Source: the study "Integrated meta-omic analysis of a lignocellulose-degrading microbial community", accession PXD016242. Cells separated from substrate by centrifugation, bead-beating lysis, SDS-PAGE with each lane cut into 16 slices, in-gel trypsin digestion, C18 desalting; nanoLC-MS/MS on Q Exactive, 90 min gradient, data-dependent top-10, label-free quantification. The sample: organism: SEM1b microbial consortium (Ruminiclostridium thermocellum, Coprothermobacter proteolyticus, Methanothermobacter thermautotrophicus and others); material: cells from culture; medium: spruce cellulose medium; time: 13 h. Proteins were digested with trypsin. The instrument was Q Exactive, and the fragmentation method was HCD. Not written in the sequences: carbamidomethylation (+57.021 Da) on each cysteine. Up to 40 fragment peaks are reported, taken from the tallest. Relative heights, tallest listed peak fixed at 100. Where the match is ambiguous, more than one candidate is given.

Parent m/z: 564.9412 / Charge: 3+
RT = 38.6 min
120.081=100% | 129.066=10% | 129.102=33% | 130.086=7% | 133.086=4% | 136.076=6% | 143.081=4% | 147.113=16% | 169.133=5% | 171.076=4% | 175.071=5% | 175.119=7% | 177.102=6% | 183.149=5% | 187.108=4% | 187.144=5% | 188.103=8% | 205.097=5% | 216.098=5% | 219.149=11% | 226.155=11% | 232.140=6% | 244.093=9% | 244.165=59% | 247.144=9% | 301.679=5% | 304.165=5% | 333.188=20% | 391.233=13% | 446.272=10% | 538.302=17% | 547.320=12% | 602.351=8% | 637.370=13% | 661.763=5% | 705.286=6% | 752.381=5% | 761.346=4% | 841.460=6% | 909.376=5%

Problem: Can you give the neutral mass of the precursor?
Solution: 1691.802 Da [(m/z − 1.00728) × 3].

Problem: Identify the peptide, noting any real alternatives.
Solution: NTMKDDFGFVFFPK, very strong, 99%

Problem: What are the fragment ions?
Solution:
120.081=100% immonium F | 129.066=10% unknown | 129.102=33% y1-H2O | 130.086=7% y1-NH3 | 133.086=4% unknown | 136.076=6% unknown | 143.081=4% unknown | 147.113=16% y1 | 169.133=5% unknown | 171.076=4% unknown | 175.071=5% unknown | 175.119=7% unknown | 177.102=6% internal-FG-CO | 183.149=5% unknown | 187.108=4% unknown | 187.144=5% unknown | 188.103=8% a2 | 205.097=5% internal-FG | 216.098=5% b2 | 219.149=11% internal-FV-CO | 226.155=11% y2-H2O | 232.140=6% unknown | 244.093=9% unknown | 244.165=59% y2 | 247.144=9% internal-FV | 301.679=5% unknown | 304.165=5% internal-GFV | 333.188=20% unknown | 391.233=13% y3 | 446.272=10% unknown | 538.302=17% y4 | 547.320=12% unknown | 602.351=8% unknown | 637.370=13% y5 | 661.763=5% unknown | 705.286=6% b6 | 752.381=5% unknown | 761.346=4% unknown | 841.460=6% y7 | 909.376=5% b8

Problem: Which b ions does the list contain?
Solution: b2, b6 and b8.

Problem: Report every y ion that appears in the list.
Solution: y1, y2, y3, y4, y5 and y7.